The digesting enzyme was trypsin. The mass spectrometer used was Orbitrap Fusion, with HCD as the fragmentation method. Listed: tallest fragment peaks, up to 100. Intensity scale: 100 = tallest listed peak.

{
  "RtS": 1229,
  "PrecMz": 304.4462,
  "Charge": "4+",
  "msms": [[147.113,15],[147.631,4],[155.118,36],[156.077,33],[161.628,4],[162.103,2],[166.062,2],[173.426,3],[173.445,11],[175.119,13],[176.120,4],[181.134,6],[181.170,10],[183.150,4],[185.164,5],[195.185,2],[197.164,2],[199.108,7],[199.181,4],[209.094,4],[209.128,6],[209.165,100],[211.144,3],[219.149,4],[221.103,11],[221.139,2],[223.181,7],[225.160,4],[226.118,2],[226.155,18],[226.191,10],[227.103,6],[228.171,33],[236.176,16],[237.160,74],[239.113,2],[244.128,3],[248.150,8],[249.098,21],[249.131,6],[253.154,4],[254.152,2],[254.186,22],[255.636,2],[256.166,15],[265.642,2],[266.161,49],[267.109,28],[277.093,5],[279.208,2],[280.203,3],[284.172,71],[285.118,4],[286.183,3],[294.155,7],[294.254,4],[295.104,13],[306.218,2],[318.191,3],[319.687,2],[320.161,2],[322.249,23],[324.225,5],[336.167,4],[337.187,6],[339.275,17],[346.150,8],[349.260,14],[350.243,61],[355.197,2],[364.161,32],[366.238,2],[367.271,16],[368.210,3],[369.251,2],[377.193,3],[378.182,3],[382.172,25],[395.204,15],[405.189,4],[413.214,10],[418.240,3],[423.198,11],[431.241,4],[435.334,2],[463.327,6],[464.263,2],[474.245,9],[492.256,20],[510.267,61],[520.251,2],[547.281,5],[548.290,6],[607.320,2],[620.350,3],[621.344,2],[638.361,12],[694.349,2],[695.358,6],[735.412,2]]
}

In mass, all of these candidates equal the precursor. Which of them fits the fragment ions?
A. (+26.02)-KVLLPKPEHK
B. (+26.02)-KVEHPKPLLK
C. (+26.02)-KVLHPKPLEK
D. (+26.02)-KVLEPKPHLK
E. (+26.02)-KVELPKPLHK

Candidate A.

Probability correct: 90%
Labelled peaks: y1 +K at 147.113, y2 +H at 284.172, y3 +E at 413.214, y4 +P at 510.267, y4²⁺ at 255.636, y5 +K at 638.361, y5²⁺ at 319.687, y6 +P at 735.412, y6²⁺ at 368.210, b1 +(+26.02)-K at 155.118, b2 +V at 254.186, b3 +L at 367.271, y2-H2O at 266.161, y3-H2O at 395.204, y4-H2O at 492.256, y5-H2O at 620.350, b2-H2O at 236.176, b2-NH3 at 237.160, b3-H2O at 349.260, b3-NH3 at 350.243, b4-NH3 at 463.327, b5-H2O²⁺ at 280.203, a2 at 226.191, a3 at 339.275, int(LP-CO) at 183.150, int(PE-CO) at 199.108, int(PE-H2O) at 209.094, int(LP) at 211.144, int(PK) at 226.155, int(PE) at 227.103, int(EH-CO) at 239.113, int(EH-H2O) at 249.098, int(EH) at 267.109, int(KPE-H2O) at 337.187, int(PEH-H2O) at 346.150, int(KPE) at 355.197, int(PEH) at 364.161